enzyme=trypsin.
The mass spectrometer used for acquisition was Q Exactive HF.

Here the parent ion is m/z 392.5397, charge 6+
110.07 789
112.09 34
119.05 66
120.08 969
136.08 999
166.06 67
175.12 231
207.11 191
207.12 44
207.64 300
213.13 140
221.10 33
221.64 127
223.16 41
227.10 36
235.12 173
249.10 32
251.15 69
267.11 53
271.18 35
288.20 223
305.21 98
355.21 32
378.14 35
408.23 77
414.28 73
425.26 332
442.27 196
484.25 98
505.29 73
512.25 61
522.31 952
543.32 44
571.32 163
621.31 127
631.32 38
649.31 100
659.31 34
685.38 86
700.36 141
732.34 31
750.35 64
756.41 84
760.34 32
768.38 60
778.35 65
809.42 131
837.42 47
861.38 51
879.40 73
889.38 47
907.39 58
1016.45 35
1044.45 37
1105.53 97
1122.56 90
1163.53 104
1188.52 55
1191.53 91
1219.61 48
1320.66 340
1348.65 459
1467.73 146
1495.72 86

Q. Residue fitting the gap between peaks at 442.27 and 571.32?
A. For a gap of 129.05, the match is glutamate (E), with residue mass 129.04.

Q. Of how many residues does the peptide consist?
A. The peptide is 16 residues long.

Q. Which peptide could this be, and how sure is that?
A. [TMTpro]-HEEHERPEFVAYPHLR
Match confidence: almost certain, 99%

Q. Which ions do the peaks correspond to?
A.
m/z 110.07: Imm-H
m/z 112.09: Imm-R-NH3
m/z 120.08: Imm-F
m/z 136.08: Imm-Y
m/z 175.12: y1
m/z 207.12: int. PH-CO
m/z 213.13: y3++
m/z 221.64: b1++
m/z 223.16: int. HL-CO
m/z 227.10: int. PE
m/z 235.12: int. PH
m/z 249.10: int. EH-H2O
m/z 251.15: int. HL
m/z 267.11: int. EH
m/z 271.18: y2-NH3
m/z 288.20: y2
m/z 305.21: whole tag
m/z 408.23: y3-NH3
m/z 414.28: a1
m/z 425.26: y3
m/z 442.27: b1
m/z 505.29: y4-NH3
m/z 512.25: int. ERPE
m/z 522.31: y4
m/z 543.32: a2
m/z 571.32: b2
m/z 685.38: y5
m/z 700.36: b3
m/z 756.41: y6
m/z 809.42: a4
m/z 837.42: b4
m/z 1105.53: b6-NH3
m/z 1122.56: b6
m/z 1219.61: b7
m/z 1320.66: a8
m/z 1348.65: b8
m/z 1467.73: a9
m/z 1495.72: b9

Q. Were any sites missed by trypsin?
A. Zero missed sites.